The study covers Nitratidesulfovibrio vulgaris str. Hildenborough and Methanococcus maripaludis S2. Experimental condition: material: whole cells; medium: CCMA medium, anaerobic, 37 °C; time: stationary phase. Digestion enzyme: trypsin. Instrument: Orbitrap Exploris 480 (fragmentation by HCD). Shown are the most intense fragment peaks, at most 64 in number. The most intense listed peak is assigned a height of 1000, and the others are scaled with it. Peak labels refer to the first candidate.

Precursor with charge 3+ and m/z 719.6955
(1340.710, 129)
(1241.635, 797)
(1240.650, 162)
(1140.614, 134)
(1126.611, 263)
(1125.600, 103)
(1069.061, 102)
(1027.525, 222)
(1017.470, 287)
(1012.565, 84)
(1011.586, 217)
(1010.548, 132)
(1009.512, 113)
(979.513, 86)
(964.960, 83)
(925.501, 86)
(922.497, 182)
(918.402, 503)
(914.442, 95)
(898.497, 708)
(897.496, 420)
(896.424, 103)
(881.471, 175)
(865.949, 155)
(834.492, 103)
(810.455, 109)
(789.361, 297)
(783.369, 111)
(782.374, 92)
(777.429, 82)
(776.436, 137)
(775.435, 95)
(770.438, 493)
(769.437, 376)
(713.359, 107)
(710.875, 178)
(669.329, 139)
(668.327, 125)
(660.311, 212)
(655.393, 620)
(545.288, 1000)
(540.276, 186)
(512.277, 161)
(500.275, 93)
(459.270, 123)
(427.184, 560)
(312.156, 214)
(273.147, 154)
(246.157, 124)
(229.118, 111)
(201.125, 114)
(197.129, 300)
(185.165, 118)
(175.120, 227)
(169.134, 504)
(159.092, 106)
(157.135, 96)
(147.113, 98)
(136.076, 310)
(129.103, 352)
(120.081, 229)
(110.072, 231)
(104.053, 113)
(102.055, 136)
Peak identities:
175.120,y1
545.288,y5
273.147,y5(2+)
660.311,y6
789.361,y7
918.402,y8
1017.470,y9
914.442,b8
1027.525,b9
1140.614,b10
896.424,b8-H2O
1009.512,b9-H2O
102.055,a1
104.053,imm M
159.092,imm W
Candidates, best first:
#1 ENAGWIKDLLVEEDPAAMR	probable, 90%
PTMs: none
Chemical formula: C94H149N25O31S
Calculated mass: 2156.0572 Da
Precursor mass error: +3.5 ppm
Explained intensity: 26%
Bond coverage: 8 of 18
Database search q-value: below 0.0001
From protein: histidine kinase (DVU_3216, Q726D7)
Organism: Nitratidesulfovibrio vulgaris
Precursor neutral mass: 2156.065 Da